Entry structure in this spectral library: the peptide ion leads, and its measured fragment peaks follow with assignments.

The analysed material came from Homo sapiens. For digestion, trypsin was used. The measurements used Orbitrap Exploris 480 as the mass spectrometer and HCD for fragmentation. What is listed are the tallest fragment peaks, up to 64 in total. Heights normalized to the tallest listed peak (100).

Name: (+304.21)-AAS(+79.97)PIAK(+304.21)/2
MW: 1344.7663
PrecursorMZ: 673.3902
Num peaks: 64
110.071 10
167.082 5
175.119 7
230.171 33
232.178 7
233.180 15
305.215 43 whole tag
323.226 6
345.700 7
348.257 17 a1+
376.252 44 b1+
388.288 19
392.246 10
394.199 7
394.701 7
404.283 5
415.720 14
416.221 16
429.717 7
430.219 15
447.289 21 b2+
450.742 5
451.320 51 y1+
465.210 5
516.310 83 b3-H3PO4+
520.306 16
521.301 5
522.357 45 y2+
534.321 21
565.363 5
585.367 5
590.305 11
610.856 7
613.363 9 b4-H3PO4+
624.403 100 precursor-H3PO4++
633.408 75
633.861 7
633.918 11
635.443 6 y3+
652.397 9
659.407 5
698.453 7
726.445 17 b5-H3PO4+
732.494 69 y4+
744.459 6
797.482 16 b6-H3PO4+
801.519 13 y5-H3PO4+
815.494 8
819.528 7
831.418 4
872.554 22 y6-H3PO4+
890.567 5
943.596 7
1018.635 5
1086.664 33
1087.666 43
1090.674 22
1091.679 22
1092.687 31
1104.670 9
1105.680 14
1109.684 5
1110.694 11
1185.656 5
Confidence: very high

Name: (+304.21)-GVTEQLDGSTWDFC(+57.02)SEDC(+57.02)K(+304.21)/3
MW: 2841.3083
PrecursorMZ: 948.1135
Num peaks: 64
110.071 67
120.081 24 imm(F)
138.055 19
159.092 28 imm(W)
175.119 27
181.097 12
199.108 13
204.087 14
227.103 25
230.170 25
233.180 12
274.092 21
278.150 10
288.204 11
305.215 42 whole tag
323.225 17
326.171 13
337.196 12
362.236 20 b1+
376.127 11
388.288 15
418.298 30
451.320 78 y1+
461.305 31 b2+
562.351 30 b3+
565.366 20
580.363 11
611.352 34 y2+
637.313 12
645.353 54
647.368 19
691.396 35 b4+
693.421 28
718.408 16
726.376 28 y3+
765.410 13
789.447 13
819.454 62 b5+
844.523 16
855.415 15 y4+
857.426 11
867.432 45
897.508 15
898.500 100
899.431 49
908.434 19
926.455 19
932.537 20 b6+
942.453 30 y5+
981.540 12
1047.564 27 b7+
1078.595 12
1102.484 17 y6+
1104.588 12 b8+
1131.610 14
1175.636 27
1176.656 14
1191.622 10 b9+
1193.656 18
1249.562 11 y7+
1256.658 12
1274.652 13 b10-H2O+
1572.721 12
1636.715 12
Confidence: very high

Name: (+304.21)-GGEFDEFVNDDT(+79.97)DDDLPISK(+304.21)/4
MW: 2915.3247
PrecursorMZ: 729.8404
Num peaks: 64
110.071 8
120.081 71 imm(F)
169.097 4
183.149 33 int LP-CO
199.072 5
208.108 8
211.144 10 int LP
226.119 6
230.077 4 int ND
230.170 9
233.180 3
245.077 8 int DE
263.103 6 int FD
305.215 10 whole tag
314.098 5
323.225 7
355.161 5
374.748 14 y4++
376.252 6
377.232 15
388.287 6
391.230 5
411.115 4
429.125 11
433.775 3
442.195 4
451.320 43 y1+
489.336 7
520.304 3 a3+
526.142 6
537.349 3
538.352 100 y2+
544.152 10
546.357 14
548.300 33 b3+
548.373 32
564.403 7
608.339 6
609.326 3
641.168 8
651.435 22 y3+
659.181 6
695.367 19 b4+
702.411 11
723.436 4
738.186 5
748.489 52 y4+
755.209 4
756.196 8
767.984 3
773.220 7
773.484 11
774.486 12
810.395 44 b5+
832.484 3
860.511 4
871.198 4
911.441 8 a6+
939.437 64 b6+
1058.508 8 a7+
1068.499 3 b7-H2O+
1086.505 31 b7+
1157.588 4
1185.573 15 b8+
Confidence: very high

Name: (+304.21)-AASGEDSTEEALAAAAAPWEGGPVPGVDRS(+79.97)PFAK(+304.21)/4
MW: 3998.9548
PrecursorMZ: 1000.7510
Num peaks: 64
138.055 9
214.119 10 int AAA
230.170 11
231.098 10
256.145 13
259.093 24
284.140 15
305.215 10 whole tag
330.130 10 int EEA
360.140 12 int TEE
376.252 14 b1+
413.183 13 int PWE
418.210 12
447.289 20 b2+
451.320 28 y1+
461.726 10
494.239 43
503.245 47
512.250 10
522.357 13 y2+
534.321 17 b3+
558.760 18
567.766 90
576.771 28
591.343 11 b4+
623.282 17
632.287 24
641.292 80
667.806 18
676.811 100
680.390 18 y10-H3PO4++
720.385 35 b5+
723.346 11
729.376 14 y10++
733.353 35
766.478 40 y4+
768.871 27
804.390 9
835.402 39
835.971 15
884.461 13 y14++
899.992 9 y15-H3PO4++
900.494 11 y15-H3PO4++ M+1
904.433 12 b7-H2O+
922.444 41 b7+
1005.483 18 b8-H2O+
1023.492 43 b8+
1041.559 48 y17-H3PO4++
1042.060 83 y17-H3PO4++ M+1
1050.565 16
1051.067 24
1077.078 11 y18-H3PO4++
1077.579 22 y18-H3PO4++ M+1
1090.549 22 y17++
1091.049 42 y17++ M+1
1113.099 15
1126.568 12
1152.536 20 b9+
1184.137 9
1281.576 20 b10+
1316.640 11
1317.639 12
1352.614 27 b11+
1359.771 16 y10-H3PO4+
Confidence: very high